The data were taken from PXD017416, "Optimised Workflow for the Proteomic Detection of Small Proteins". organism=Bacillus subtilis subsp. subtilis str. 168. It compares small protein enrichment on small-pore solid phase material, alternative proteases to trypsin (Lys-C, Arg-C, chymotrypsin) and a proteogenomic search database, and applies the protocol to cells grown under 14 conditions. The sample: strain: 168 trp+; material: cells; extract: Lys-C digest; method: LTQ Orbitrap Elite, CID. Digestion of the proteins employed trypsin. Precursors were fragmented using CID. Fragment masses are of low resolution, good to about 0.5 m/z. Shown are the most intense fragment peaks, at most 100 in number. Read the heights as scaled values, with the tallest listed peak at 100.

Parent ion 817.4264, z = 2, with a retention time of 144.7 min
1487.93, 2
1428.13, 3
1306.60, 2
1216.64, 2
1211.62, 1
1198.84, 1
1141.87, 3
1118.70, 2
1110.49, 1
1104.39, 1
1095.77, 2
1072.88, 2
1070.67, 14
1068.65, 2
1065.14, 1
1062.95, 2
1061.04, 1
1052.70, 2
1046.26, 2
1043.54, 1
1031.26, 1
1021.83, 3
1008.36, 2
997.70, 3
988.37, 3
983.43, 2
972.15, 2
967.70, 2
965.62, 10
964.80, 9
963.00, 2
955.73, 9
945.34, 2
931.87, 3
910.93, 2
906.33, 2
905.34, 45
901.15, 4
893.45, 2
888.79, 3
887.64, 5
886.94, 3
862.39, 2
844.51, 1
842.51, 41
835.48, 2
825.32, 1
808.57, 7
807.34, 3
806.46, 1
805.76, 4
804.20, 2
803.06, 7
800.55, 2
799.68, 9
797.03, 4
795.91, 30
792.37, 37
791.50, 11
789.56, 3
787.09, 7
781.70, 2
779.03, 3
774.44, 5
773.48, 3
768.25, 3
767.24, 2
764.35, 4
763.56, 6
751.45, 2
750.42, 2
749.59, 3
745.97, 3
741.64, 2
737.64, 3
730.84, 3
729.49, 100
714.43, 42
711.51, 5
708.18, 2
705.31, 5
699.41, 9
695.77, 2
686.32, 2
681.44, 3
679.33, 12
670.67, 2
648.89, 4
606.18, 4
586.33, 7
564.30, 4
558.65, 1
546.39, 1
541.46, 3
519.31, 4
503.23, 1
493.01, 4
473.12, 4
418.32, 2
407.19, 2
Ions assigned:
| m/z | ion |
|---|---|
| 519.31 | y5 |
| 729.49 | y7 |
| 842.51 | y8 |
| 955.73 | y9 |
| 1070.67 | y10 |
| 1141.87 | y11 |
| 714.43 | y15++ |
| 564.30 | b6 |
| 679.33 | b7 |
| 792.37 | b8 |
| 905.34 | b9 |
| 1216.64 | b12 |
| 711.51 | y7-H2O |
| 1052.70 | y10-H2O |
| 774.44 | b8-H2O |
| 906.33 | b9 isotope |
Top candidate: [+43.0058]-YGDGGADLLPLTGLTK, 90%
PTMs: carbamylation on the N-terminus
Theoretical neutral mass: 1632.8359 Da
Mass error: +1.4 ppm
Backbone bonds with an ion: 8 of 15
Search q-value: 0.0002
Taxon: Bacillus subtilis
Residues the ladder does not order: G2-G5, P10-L11, G13-K16